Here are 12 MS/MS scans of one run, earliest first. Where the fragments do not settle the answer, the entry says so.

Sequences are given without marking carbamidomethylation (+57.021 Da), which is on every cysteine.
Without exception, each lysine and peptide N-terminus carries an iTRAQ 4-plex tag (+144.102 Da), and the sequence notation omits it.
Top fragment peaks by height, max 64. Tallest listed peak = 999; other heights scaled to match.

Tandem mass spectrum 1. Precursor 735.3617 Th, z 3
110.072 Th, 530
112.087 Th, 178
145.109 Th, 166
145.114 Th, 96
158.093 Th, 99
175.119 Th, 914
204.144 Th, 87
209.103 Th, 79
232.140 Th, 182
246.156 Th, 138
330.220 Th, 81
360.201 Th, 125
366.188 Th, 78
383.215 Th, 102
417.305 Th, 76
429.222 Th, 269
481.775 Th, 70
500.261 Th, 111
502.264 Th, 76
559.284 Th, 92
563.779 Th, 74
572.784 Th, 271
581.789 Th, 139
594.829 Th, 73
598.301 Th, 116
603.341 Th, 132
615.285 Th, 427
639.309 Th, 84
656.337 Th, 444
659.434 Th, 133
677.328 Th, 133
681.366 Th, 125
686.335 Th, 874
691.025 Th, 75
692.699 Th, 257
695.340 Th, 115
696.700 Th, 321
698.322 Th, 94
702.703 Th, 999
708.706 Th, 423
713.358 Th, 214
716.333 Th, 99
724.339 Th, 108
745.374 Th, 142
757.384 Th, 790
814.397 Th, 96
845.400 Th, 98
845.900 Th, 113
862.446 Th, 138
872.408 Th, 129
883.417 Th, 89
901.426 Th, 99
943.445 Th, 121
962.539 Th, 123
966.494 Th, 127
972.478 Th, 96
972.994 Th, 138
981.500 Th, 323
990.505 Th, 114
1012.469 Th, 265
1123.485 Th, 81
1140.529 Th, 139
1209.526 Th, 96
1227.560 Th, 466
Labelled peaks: y(1) = 175.119, y(2) = 246.156, y(3) = 383.215, y(5) = 598.301, y(6) = 745.374, b(1) = 417.305, b(3) = 659.434, b(3)(2+) = 330.220, b(6) = 962.539, b(6)(2+) = 481.775, b(8)(2+) = 603.341, y(1)-17 = 158.093, y(3)-17 = 366.188, y(7)-98 = 814.397, y(8)-98 = 901.426, y(10)-98(2+) = 572.784, y(13)-98(2+) = 724.339, y(15)-98(2+) = 845.400, b(8)-17(2+) = 594.829, b(10)-98(2+) = 681.366, b(13)-98(2+) = 862.446, b(15)-98(2+) = 966.494, precursor-98(3+) = 702.703, imm H = 110.072, imm R-17 = 112.087, whole tag = 145.109, y(15)-98(2+) 13C = 845.900
Proposed peptide: KLESSESRSS(ph)FSQHAR (0.90); KLESSESRS(ph)SFSQHAR (0.05)
Same sequence; the site is what is uncertain.
Formula: C83[13C]6H147N28[15N]2O33P; Theoretical neutral mass: 2203.0626 Da; Matched intensity: 41%; Bonds covered: 9 of 15; Neutral mass: 2203.063 Da; Order not shown by the fragments: L2-E3, S4-E6, S7-R8, S9-S10, S12-Q13

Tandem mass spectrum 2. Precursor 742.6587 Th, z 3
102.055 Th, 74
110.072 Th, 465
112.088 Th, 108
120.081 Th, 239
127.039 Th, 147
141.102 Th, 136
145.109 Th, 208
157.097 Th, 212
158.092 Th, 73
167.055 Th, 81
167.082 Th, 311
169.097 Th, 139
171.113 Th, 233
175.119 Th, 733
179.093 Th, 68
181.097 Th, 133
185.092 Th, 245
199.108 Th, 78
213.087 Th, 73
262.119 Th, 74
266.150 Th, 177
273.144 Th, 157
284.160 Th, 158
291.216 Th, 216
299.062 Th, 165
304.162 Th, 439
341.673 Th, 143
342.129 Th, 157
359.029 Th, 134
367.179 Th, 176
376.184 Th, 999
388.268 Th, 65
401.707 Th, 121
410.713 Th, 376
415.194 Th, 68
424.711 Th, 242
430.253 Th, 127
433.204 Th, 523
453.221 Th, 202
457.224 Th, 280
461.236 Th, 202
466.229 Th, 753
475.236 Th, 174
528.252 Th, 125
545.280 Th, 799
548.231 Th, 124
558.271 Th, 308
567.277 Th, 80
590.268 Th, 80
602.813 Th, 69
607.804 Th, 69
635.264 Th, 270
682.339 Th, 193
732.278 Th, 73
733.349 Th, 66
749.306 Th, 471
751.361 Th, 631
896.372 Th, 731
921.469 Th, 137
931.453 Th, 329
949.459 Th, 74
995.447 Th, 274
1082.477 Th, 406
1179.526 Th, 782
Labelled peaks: y(1) = 175.119, y(2) = 304.162, y(3) = 433.204, y(4) = 548.231, y(5) = 635.264, y(6) = 749.306, y(7) = 896.372, y(8) = 995.447, y(9) = 1082.477, y(10) = 1179.526, y(10)(2+) = 590.268, b(2) = 430.253, b(3) = 545.280, b(3)(2+) = 273.144, b(4) = 682.339, b(4)(2+) = 341.673, y(1)-17 = 158.092, y(3)-18 = 415.194, y(6)-17 = 732.278, b(3)-17 = 528.252, b(5)-98 = 751.361, b(5)-98(2+) = 376.184, b(6)-98(2+) = 424.711, b(7)-98 = 949.459, b(7)-98(2+) = 475.236, b(9)-98(2+) = 567.277, internal PS-28 = 157.097, internal PS-18 = 167.082, internal PT-28 = 171.113, internal PT-18 = 181.097, internal PS = 185.092, internal PT = 199.108, internal FN = 262.119, internal PSV-18 = 266.150, internal PSV = 284.160, imm E = 102.055, imm H = 110.072, imm R-17 = 112.088, imm F = 120.081, whole tag = 145.109
Proposed peptide: ERDHS(ph)PTPSVFNSDEER (0.99)
Formula: C86[13C]3H137N27[15N]O37P; Theoretical neutral mass: 2224.9508 Da; Matched intensity: 72%; Bonds covered: 13 of 16; Neutral mass: 2224.954 Da; Order not shown by the fragments: E1-R2, S5-T7

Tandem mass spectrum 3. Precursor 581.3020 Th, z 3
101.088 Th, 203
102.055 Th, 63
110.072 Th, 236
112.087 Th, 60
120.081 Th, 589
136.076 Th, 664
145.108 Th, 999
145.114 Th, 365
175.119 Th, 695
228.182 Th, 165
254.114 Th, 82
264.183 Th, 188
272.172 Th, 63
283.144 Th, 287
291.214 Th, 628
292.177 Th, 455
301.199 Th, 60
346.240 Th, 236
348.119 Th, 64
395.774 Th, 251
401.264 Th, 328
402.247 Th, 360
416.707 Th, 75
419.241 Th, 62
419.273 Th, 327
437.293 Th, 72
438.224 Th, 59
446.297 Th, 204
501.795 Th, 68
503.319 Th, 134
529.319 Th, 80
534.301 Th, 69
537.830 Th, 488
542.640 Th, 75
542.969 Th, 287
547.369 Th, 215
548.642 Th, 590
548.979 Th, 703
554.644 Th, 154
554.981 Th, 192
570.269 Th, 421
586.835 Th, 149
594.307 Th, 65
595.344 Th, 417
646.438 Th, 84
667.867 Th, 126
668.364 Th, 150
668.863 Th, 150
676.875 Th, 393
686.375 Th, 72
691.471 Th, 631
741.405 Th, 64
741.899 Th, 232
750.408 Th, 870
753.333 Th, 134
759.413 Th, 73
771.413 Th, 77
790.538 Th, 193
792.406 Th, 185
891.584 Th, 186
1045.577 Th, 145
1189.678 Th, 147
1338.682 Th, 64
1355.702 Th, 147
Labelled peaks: y(1) = 291.214, y(2) = 419.273, y(3) = 691.471, y(3)(2+) = 346.240, y(4) = 790.538, y(4)(2+) = 395.774, y(5) = 891.584, y(5)(2+) = 446.297, y(6)(2+) = 503.319, b(1) = 292.177, b(3) = 570.269, y(2)-18 = 401.264, y(2)-17 = 402.247, y(5)-18(2+) = 437.293, y(7)-98(2+) = 537.830, y(8)-98 = 1189.678, y(8)-98(2+) = 595.344, y(9)-98(2+) = 676.875, b(5)-98 = 753.333, a(1) = 264.183, precursor-98(3+) = 548.642, imm F = 120.081, imm Y = 136.076, whole tag = 145.108, precursor-98(3+) 13C = 548.979
Proposed peptide: FYDS(ph)NTVKQK (0.99)
Formula: C67[13C]9H121N17[15N]3O24P; Theoretical neutral mass: 1740.8813 Da; Matched intensity: 61%; Bonds covered: 8 of 9; Neutral mass: 1740.884 Da; Order not shown by the fragments: Y2-D3

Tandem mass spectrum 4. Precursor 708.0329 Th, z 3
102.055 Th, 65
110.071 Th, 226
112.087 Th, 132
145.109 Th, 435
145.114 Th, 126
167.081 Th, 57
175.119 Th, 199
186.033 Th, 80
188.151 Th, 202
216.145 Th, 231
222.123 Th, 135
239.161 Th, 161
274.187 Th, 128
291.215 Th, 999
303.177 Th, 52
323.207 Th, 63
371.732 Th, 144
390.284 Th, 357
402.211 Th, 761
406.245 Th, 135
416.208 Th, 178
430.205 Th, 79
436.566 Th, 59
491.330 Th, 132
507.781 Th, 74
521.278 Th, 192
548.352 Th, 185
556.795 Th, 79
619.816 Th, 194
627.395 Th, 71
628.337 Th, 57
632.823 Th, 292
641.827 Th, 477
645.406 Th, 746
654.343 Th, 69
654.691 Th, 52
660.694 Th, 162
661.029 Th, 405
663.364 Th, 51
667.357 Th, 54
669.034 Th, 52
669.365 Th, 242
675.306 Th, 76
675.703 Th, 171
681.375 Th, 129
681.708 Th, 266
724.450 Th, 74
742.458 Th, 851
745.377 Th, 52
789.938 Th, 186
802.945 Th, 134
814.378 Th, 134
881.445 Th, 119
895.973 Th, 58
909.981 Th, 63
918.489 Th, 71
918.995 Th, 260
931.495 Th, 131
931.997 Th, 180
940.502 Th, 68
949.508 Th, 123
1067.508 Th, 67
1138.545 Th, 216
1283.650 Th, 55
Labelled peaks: y(1) = 291.215, y(2) = 390.284, y(3) = 491.330, y(4) = 548.352, y(5) = 645.406, y(5)(2+) = 323.207, y(6) = 742.458, y(6)(2+) = 371.732, b(1) = 216.145, b(3) = 402.211, b(6) = 675.306, b(7)(2+) = 416.208, b(9)(2+) = 521.278, b(10)(2+) = 556.795, y(1)-17 = 274.187, y(5)-18 = 627.395, y(6)-18 = 724.450, y(7)-98(2+) = 406.245, b(7)-17 = 814.378, b(12)-98(2+) = 641.827, a(1) = 188.151, internal SGER = 430.205, imm E = 102.055, imm R-17 = 112.087, whole tag = 145.109
Proposed peptide: AADSGERPLATS(ph)PPGTVK (0.95)
Formula: C82[13C]6H149N24[15N]2O32P; Theoretical neutral mass: 2121.0711 Da; Matched intensity: 57%; Bonds covered: 12 of 17; Neutral mass: 2121.077 Da; Order not shown by the fragments: A2-D3, S4-E6, P8-L9, T11-S12

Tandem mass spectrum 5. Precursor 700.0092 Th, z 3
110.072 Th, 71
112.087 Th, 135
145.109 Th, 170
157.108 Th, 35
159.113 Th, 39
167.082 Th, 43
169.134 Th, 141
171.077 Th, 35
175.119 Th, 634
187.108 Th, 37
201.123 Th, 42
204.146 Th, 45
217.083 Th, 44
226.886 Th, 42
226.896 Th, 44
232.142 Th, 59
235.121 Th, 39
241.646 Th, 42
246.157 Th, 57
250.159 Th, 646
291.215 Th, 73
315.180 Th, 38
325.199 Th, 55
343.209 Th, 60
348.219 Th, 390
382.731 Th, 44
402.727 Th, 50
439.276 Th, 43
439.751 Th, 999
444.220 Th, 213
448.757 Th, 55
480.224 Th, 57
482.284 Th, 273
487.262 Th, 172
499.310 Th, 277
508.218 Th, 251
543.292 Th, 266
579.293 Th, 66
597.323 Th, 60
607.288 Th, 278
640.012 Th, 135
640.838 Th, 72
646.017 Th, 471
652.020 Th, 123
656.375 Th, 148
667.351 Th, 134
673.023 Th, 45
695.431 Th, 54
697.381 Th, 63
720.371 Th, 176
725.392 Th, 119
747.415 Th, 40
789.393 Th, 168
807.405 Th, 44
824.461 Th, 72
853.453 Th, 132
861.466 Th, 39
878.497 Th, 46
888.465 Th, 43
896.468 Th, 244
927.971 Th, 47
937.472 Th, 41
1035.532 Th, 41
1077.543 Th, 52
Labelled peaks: y(1) = 175.119, y(4) = 499.310, y(4)(2+) = 250.159, y(6) = 695.431, y(6)(2+) = 348.219, b(1) = 232.142, b(3) = 508.218, b(4) = 607.288, b(5) = 720.371, b(6) = 807.405, y(1)-18 = 157.108, y(4)-17 = 482.284, y(4)-17(2+) = 241.646, y(7)-98(2+) = 382.731, y(9)-98 = 878.497, y(9)-98(2+) = 439.751, y(12)-98(2+) = 597.323, y(13)-98(2+) = 640.838, y(14)-98(2+) = 697.381, b(2)-64 = 315.180, b(3)-64 = 444.220, b(4)-64 = 543.292, b(5)-64 = 656.375, b(6)-18 = 789.393, b(7)-18 = 888.465, a(1) = 204.146, a(3) = 480.224, a(4) = 579.293, precursor-98(3+) = 667.351, internal SV-28 = 159.113, internal SV = 187.108, internal LS = 201.123, internal TD = 217.083, internal PAR = 325.199, imm R-17 = 112.087, whole tag = 145.109
Proposed peptide: SM(ox)EVLSVTDGGS(ph)PVPARR (0.99)
Formula: C81[13C]3H145N25[15N]O32PS; Theoretical neutral mass: 2097.0048 Da; Matched intensity: 71%; Bonds covered: 8 of 17; Neutral mass: 2097.006 Da; Order not shown by the fragments: M2-E3, V7-S12, P13-V14, P15-R17

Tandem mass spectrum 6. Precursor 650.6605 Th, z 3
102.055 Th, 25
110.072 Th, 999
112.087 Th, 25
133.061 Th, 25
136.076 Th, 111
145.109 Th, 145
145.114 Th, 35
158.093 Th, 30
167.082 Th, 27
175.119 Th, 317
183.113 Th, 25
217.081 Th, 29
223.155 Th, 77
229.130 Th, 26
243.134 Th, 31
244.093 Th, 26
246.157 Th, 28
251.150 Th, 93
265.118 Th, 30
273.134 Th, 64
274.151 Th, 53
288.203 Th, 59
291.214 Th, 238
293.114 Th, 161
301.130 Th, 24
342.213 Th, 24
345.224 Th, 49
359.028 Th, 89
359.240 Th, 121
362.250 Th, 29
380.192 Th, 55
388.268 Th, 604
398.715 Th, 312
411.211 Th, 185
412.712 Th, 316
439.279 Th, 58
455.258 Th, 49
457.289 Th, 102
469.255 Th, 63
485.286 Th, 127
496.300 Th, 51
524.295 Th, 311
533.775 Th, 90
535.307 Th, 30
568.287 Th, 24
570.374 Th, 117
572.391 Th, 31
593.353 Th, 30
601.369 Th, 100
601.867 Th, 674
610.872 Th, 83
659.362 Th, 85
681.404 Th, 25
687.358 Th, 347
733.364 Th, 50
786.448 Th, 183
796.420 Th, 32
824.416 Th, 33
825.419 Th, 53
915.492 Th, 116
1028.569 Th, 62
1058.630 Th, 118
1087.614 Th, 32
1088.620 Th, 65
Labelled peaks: y(1) = 291.214, y(2) = 388.268, b(1) = 274.151, b(2) = 411.211, b(3) = 524.295, b(4) = 687.358, b(5) = 824.416, b(5)(2+) = 412.712, b(6)(2+) = 469.255, b(7)(2+) = 533.775, y(3)-98 = 457.289, y(4)-98 = 570.374, y(6)-98 = 786.448, y(7)-98 = 915.492, y(8)-98 = 1028.569, b(8)-18(2+) = 568.287, a(1) = 246.157, a(3) = 496.300, a(4) = 659.362, a(5) = 796.420, internal ES = 217.081, internal HL-28 = 223.155, internal LE = 243.134, internal HL = 251.150, internal YH-28 = 273.134, internal YH = 301.130, internal HLE = 380.192, imm E = 102.055, imm H = 110.072, imm Y = 136.076, whole tag = 145.109
Proposed peptide: EHLYHLESELS(ph)PK (0.95)
Formula: C79[13C]6H133N20[15N]2O28P; Theoretical neutral mass: 1948.9539 Da; Matched intensity: 62%; Bonds covered: 9 of 12; Neutral mass: 1948.960 Da; Order not shown by the fragments: S8-S11

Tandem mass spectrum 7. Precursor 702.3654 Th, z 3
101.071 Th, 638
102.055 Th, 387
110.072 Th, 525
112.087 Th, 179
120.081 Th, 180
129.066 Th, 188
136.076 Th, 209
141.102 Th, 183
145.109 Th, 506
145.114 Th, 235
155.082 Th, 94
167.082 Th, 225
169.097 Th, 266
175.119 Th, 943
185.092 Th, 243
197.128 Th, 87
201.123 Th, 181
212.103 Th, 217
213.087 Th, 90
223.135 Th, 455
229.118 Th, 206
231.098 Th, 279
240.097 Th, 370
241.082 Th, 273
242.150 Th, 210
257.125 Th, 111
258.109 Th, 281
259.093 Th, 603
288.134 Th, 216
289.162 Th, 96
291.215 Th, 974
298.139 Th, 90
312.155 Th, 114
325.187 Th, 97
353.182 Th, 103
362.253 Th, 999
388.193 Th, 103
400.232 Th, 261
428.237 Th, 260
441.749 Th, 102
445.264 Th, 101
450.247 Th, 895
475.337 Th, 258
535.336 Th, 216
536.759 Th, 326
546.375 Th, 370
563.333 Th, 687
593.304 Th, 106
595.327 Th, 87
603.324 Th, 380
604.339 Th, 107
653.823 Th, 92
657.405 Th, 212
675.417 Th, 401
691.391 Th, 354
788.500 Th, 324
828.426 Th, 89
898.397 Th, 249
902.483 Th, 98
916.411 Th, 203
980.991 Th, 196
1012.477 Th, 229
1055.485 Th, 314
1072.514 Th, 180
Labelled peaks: y(1) = 175.119, y(3) = 445.264, y(3)(2+) = 223.135, y(6)(2+) = 388.193, y(9) = 1072.514, y(9)(2+) = 536.759, y(10)(2+) = 593.304, y(14)(2+) = 828.426, b(3) = 450.247, b(4) = 563.333, b(5) = 691.391, y(3)-17 = 428.237, y(9)-17 = 1055.485, b(7)-18 = 902.483, a(4) = 535.336, internal PAE = 298.139, imm Q = 101.071, imm E = 102.055, imm R-17 = 112.087, imm F = 120.081, whole tag = 145.109
Proposed peptide: FSALQQTLPAENTDNRR (0.99)
Formula: C86[13C]3H145N28[15N]O30; Theoretical neutral mass: 2104.0783 Da; Matched intensity: 39%; Bonds covered: 8 of 16; Neutral mass: 2104.074 Da; Order not shown by the fragments: F1-A3, Q6-T7, P9-E11, N12-D14, N15-R16

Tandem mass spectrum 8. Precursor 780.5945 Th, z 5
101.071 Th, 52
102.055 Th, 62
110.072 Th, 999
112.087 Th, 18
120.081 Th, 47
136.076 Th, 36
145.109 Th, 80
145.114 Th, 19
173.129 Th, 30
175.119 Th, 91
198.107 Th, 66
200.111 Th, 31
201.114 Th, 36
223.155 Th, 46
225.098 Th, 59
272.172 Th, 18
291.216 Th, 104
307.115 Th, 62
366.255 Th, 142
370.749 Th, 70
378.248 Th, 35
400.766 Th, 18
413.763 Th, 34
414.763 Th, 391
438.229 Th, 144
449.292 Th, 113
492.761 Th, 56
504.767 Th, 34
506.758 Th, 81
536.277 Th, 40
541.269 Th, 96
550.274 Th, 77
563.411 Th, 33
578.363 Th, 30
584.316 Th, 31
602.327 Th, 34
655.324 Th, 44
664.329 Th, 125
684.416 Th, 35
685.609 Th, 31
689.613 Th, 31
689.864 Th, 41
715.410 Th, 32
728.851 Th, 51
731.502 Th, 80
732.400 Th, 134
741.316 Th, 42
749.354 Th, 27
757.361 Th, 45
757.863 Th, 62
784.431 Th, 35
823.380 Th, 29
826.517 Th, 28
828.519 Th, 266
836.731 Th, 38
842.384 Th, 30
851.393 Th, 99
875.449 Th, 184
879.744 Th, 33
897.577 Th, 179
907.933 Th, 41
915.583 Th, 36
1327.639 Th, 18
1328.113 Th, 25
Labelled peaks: y(1) = 291.216, y(2) = 563.411, y(4) = 731.502, y(4)(2+) = 366.255, b(6) = 875.449, b(6)(2+) = 438.229, b(7)(2+) = 506.758, b(8)(2+) = 550.274, b(10)(2+) = 664.329, b(11)(2+) = 728.851, b(12)(2+) = 757.361, b(14)(2+) = 851.393, b(15)(2+) = 907.933, y(5)-98(2+) = 400.766, y(6)-98 = 897.577, y(6)-98(2+) = 449.292, b(8)-18(2+) = 541.269, b(10)-18(2+) = 655.324, b(14)-18(2+) = 842.384, internal HS = 225.098, imm E = 102.055, imm H = 110.072, imm R-17 = 112.087, imm F = 120.081, whole tag = 145.109, b(12)(2+) 13C = 757.863
Proposed peptide: RPFTNDHSLDEGMGLVHSNTATEHIPS(ph)PAKK (0.90)
Formula: C157[13C]9H265N47[15N]3O54PS; Theoretical neutral mass: 3897.9199 Da; Matched intensity: 59%; Bonds covered: 11 of 30; Neutral mass: 3897.936 Da; Order not shown by the fragments: R1-D6, L9-D10, M13-G14, V16-S27, P28-A29

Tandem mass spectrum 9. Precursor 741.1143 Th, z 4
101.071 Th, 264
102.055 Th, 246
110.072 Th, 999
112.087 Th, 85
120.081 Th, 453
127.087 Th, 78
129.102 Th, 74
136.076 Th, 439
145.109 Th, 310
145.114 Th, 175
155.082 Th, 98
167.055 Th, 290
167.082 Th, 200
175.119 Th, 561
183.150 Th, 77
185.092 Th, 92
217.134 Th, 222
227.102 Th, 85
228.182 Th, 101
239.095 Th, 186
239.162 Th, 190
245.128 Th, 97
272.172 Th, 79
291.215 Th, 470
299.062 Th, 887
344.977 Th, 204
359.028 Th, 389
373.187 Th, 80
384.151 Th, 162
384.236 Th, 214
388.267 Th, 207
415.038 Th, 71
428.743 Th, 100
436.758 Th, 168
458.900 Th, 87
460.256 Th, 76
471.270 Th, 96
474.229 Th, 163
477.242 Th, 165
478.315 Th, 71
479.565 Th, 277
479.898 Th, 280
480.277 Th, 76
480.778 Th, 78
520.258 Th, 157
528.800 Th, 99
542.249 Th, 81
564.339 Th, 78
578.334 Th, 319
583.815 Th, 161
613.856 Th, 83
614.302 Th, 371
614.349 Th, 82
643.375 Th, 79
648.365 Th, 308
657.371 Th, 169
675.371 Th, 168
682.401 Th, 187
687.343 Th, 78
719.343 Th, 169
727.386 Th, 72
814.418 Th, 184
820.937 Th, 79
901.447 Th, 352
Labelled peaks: y(1) = 175.119, y(4) = 477.242, y(5) = 614.302, y(6) = 727.386, y(7) = 814.418, y(8) = 901.447, y(3)-17 = 373.187, b(6)-98(2+) = 436.758, b(7)-98(2+) = 480.277, b(7)-18(2+) = 520.258, b(8)-98(2+) = 528.800, b(9)-98(2+) = 578.334, b(10)-98(2+) = 613.856, b(11)-98(2+) = 657.371, imm Q = 101.071, imm E = 102.055, imm H = 110.072, imm R-17 = 112.087, imm F = 120.081, imm Y = 136.076, whole tag = 145.109, b(7)-98(2+) 13C = 480.778
Proposed peptide: S(ph)LSKGESPVASPFQNYSSIHSQSR (0.55); SLS(ph)KGESPVASPFQNYSSIHSQSR (0.30); SLSKGES(ph)PVASPFQNYSSIHSQSR (0.10)
Same sequence; the site is what is uncertain.
Neutral mass: 2960.428 Da

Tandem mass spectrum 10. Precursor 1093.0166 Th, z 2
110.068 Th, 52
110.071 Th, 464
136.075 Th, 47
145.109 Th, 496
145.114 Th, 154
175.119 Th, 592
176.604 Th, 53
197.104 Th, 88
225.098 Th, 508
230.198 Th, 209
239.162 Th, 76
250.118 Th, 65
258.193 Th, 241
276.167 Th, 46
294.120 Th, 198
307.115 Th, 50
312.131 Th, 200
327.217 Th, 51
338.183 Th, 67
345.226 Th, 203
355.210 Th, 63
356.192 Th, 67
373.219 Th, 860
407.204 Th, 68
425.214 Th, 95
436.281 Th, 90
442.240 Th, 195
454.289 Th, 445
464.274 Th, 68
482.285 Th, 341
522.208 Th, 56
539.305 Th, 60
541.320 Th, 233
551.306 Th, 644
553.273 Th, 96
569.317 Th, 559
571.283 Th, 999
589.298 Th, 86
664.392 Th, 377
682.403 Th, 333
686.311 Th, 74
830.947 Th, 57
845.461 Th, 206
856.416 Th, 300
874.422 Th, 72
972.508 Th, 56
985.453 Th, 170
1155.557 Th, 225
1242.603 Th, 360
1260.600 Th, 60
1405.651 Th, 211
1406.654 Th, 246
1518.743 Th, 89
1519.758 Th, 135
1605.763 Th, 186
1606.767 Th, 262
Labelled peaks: y(1) = 175.119, y(2) = 276.167, y(3) = 373.219, b(1) = 258.193, b(2) = 345.226, b(3) = 482.285, b(4) = 569.317, b(5) = 682.403, b(6) = 845.461, y(3)-18 = 355.210, y(3)-17 = 356.192, y(4)-98 = 442.240, y(4)-18 = 522.208, y(5)-98 = 571.283, y(6)-98 = 686.311, y(8)-98 = 856.416, y(9)-98 = 985.453, y(11)-98 = 1155.557, y(12)-98 = 1242.603, y(13)-98 = 1405.651, y(14)-98 = 1518.743, y(15)-98 = 1605.763, b(2)-18 = 327.217, b(3)-18 = 464.274, b(4)-18 = 551.306, b(5)-18 = 664.392, a(1) = 230.198, a(3) = 454.289, a(4) = 541.320, internal SH-28 = 197.104, internal SH = 225.098, internal SHS-18 = 294.120, internal SHS = 312.131, internal HSL = 338.183, internal SHSL = 425.214, imm H = 110.071, imm Y = 136.075, whole tag = 145.109, y(13)-98 13C = 1406.654, y(14)-98 13C = 1519.758, y(15)-98 13C = 1606.767
Proposed peptide: ISHSLYSGIEGLDES(ph)PTR (0.99)
Formula: C88[13C]3H146N24[15N]O35P; Theoretical neutral mass: 2184.0222 Da; Matched intensity: 91%; Bonds covered: 9 of 17; Neutral mass: 2184.019 Da; Order not shown by the fragments: S7-S15

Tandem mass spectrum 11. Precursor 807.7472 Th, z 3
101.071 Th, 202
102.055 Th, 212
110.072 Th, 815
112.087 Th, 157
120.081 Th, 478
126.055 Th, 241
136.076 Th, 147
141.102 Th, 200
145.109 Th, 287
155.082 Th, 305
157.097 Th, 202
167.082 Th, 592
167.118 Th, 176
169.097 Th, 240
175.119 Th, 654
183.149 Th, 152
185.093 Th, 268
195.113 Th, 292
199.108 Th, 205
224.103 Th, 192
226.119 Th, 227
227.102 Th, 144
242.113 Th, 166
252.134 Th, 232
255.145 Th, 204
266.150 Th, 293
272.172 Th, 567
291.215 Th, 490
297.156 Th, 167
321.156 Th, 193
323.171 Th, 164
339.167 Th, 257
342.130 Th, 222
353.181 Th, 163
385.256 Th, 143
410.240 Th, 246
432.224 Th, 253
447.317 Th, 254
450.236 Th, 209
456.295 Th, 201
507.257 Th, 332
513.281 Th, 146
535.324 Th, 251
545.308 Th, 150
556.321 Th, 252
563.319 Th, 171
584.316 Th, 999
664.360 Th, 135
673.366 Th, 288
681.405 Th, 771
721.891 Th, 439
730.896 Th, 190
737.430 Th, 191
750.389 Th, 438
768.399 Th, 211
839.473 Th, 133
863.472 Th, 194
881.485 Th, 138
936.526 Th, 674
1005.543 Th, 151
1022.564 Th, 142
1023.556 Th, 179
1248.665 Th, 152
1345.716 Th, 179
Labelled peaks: y(1) = 175.119, y(2) = 272.172, y(3) = 385.256, y(4) = 456.295, y(6) = 681.405, y(8) = 839.473, y(9) = 936.526, b(4) = 513.281, b(5) = 584.316, b(7) = 768.399, b(8) = 881.485, y(2)-17 = 255.145, y(10)-98 = 1005.543, y(13)-98 = 1248.665, y(14)-98 = 1345.716, y(14)-98(2+) = 673.366, y(15)-98(2+) = 721.891, b(7)-18 = 750.389, b(8)-18 = 863.472, a(5) = 556.321, internal PGS-18 = 224.103, internal PGS = 242.113, internal PPG = 252.134, internal PPA = 266.150, internal PQA = 297.156, internal PPGS = 339.167, internal SPPA = 353.181, internal PQAL = 410.240, internal PPAPS = 450.236, internal PPAPSL = 563.319, imm Q = 101.071, imm R-17 = 112.087, whole tag = 145.109
Proposed peptide: SSPPAPSLPPGSVS(ph)PGTPQALPR (0.55); SSPPAPSLPPGS(ph)VSPGTPQALPR (0.40)
Same sequence; the site is what is uncertain.
Neutral mass: 2420.220 Da

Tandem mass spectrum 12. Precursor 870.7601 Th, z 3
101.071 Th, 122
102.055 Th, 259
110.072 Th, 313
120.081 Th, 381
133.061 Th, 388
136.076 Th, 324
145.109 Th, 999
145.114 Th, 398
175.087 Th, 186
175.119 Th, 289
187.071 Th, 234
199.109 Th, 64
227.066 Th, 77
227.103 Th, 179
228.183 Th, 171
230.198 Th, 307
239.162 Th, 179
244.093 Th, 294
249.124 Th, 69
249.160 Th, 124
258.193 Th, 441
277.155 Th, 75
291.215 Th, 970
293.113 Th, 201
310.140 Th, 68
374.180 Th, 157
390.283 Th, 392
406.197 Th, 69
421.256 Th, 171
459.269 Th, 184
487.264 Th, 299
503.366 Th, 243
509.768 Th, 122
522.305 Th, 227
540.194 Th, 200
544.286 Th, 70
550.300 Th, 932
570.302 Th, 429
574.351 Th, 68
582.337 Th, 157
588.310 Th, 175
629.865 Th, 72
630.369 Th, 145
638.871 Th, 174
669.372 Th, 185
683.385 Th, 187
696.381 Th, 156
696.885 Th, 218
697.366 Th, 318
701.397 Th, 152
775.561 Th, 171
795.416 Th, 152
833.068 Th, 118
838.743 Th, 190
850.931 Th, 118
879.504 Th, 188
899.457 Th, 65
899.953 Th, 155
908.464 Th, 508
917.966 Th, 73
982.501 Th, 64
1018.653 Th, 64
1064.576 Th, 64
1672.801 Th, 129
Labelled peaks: y(1) = 291.215, y(2) = 390.283, y(3) = 503.366, y(4) = 775.561, y(6) = 1018.653, y(7)(2+) = 574.351, y(8)(2+) = 638.871, y(9)(2+) = 696.381, b(1) = 258.193, b(2) = 421.256, b(3) = 550.300, b(4) = 697.366, y(8)-18(2+) = 629.865, y(11)-98(2+) = 795.416, y(13)-98(2+) = 908.464, a(1) = 230.198, a(3) = 522.305, a(4) = 669.372, internal PE-28 = 199.109, internal PE = 227.103, internal EN = 244.093, internal YE = 293.113, imm E = 102.055, imm F = 120.081, imm Y = 136.076, whole tag = 145.109, y(9)(2+) 13C = 696.885
Proposed peptide: IYEFPET(ph)DDEEENKLVK (0.99)
Formula: C105[13C]9H177N23[15N]3O41P; Theoretical neutral mass: 2609.2515 Da; Matched intensity: 58%; Bonds covered: 12 of 16; Neutral mass: 2609.258 Da; Order not shown by the fragments: P5-D8, E12-N13

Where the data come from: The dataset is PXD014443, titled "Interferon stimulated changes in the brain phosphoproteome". Species: Mus musculus. Experimental condition: material: primary astrocytes; extract: singly phosphorylated peptides; fraction: 2. Digestion: trypsin. Instrument of acquisition: Q Exactive.